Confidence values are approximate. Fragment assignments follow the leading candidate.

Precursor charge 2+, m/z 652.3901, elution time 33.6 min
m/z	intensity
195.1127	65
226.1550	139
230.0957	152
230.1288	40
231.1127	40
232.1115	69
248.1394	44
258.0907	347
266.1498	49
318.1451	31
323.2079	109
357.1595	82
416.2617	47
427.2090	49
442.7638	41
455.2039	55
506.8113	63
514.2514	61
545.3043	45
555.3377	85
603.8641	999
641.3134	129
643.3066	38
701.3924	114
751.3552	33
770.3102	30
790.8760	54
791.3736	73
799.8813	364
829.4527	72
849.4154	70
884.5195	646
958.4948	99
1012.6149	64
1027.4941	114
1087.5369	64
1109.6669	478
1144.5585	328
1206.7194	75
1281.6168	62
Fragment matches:
* 884.5195 = y8
* 442.7638 = y8++
* 1012.6149 = y9
* 506.8113 = y9++
* 1109.6669 = y10
* 555.3377 = y10++
* 1206.7194 = y11
* 603.8641 = y11++
* 195.1127 = b2
* 226.1550 = PK internal
* 323.2079 = PPK internal
Rank 1: PPPKPGTVLLER
Confidence in the match: 85%
Mods: none | Molecular formula: C60H102N16O16 | Calculated monoisotopic mass: 1302.7660 Da | Precursor mass error: -0.2 ppm | Bond coverage: 4 of 11 | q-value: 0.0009 | Organism: Chaetomium thermophilum | Measured neutral mass: 1302.766 Da | Order not fixed by the main ion series: P5-R12

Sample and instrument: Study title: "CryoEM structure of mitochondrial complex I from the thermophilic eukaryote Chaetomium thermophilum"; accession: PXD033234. Taxonomy: Thermochaetoides thermophila. Recorded for this sample: material: purified mitochondrial complex I. The peptides come from proteins digested with trypsin. Mass spectrometer: Orbitrap Fusion Lumos. Fragmentation method: HCD.